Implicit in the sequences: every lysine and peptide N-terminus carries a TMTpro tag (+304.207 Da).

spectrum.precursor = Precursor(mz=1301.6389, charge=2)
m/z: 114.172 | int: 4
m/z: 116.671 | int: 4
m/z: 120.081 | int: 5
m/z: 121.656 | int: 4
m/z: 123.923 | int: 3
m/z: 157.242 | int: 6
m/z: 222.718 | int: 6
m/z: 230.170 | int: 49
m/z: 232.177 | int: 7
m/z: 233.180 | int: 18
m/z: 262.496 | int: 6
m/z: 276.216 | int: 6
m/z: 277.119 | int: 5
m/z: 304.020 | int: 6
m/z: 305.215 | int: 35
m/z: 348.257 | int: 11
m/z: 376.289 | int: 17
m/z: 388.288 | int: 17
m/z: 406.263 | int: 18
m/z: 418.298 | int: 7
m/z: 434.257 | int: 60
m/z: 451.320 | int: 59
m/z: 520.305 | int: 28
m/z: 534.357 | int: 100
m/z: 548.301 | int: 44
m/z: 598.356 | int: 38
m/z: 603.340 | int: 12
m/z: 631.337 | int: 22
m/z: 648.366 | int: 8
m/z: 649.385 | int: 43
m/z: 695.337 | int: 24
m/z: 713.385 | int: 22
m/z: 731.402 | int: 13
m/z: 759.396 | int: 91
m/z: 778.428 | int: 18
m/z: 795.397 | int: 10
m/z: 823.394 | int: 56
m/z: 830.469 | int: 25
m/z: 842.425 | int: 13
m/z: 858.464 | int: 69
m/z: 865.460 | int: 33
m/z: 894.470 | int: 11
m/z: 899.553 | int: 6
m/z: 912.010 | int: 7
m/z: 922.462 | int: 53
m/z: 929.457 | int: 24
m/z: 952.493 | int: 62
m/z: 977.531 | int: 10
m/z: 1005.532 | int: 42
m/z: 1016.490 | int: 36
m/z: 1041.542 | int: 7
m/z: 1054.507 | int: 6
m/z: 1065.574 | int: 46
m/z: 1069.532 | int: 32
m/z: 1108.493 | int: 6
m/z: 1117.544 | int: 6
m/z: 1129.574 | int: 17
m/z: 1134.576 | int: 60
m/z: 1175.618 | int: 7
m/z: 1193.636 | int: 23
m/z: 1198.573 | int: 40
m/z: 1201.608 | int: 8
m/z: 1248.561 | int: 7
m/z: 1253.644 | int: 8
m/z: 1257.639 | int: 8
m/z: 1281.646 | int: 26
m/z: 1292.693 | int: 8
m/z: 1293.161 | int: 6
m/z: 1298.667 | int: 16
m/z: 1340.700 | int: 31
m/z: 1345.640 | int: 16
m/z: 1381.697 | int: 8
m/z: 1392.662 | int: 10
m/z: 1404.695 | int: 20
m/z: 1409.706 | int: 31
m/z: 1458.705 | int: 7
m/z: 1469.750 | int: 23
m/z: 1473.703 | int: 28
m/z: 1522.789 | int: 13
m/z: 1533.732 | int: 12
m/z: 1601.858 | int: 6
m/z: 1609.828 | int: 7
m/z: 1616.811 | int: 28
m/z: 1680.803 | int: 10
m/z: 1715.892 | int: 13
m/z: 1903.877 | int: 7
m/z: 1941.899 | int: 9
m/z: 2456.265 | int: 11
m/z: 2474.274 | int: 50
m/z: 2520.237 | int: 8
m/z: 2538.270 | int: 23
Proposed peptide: ENM[+15.9949]QVFEFQLSSEDM[+15.9949]K (high)
Molecular formula: C100[13C]14H178N22[15N]4O38S2 | Precursor error: +1.7 ppm | Share of listed intensity explained: 76% | Bonds covered: 15 of 15 | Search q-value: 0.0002 | Residues the ladder does not order: none
What each peak is: {"y1": 451.320, "y2": 598.356, "y3": 713.385, "y4": 842.425, "y5": 929.457, "y6": 1016.490, "y7": 1129.574, "y8": 1257.639, "y9": 1404.695, "y10": 1533.732, "y11": 1680.803, "b1": 434.257, "b2": 548.301, "b3": 695.337, "b4": 823.394, "b5": 922.462, "b6": 1069.532, "b7": 1198.573, "b8": 1345.640, "b9": 1473.703, "y2-CH4SO": 534.357, "y3-CH4SO": 649.385, "y4-CH4SO": 778.428, "y5-CH4SO": 865.460, "y6-CH4SO": 952.493, "y7-CH4SO": 1065.574, "y8-CH4SO": 1193.636, "y9-CH4SO": 1340.700, "y10-CH4SO": 1469.750, "y11-CH4SO": 1616.811, "y12-CH4SO": 1715.892, "b3-CH4SO": 631.337, "b4-CH4SO": 759.396, "b5-CH4SO": 858.464, "b6-CH4SO": 1005.532, "b7-CH4SO": 1134.576, "b8-CH4SO": 1281.646, "b9-CH4SO": 1409.706, "b10-CH4SO": 1522.789, "b11-CH4SO": 1609.828, "a1": 406.263, "a2": 520.305, "a4": 795.397, "a5": 894.470, "a6": 1041.542, "immonium F": 120.081, "tag ion": 305.215}

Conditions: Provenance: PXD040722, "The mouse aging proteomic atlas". Taxon: Mus musculus. Recorded for this sample: strain: C57BL/6J; genotype: wild type; mixed in run: ages 6, 15, 24 and 30 months. Enzyme used for proteolysis: trypsin. MS instrument: Orbitrap Fusion Lumos.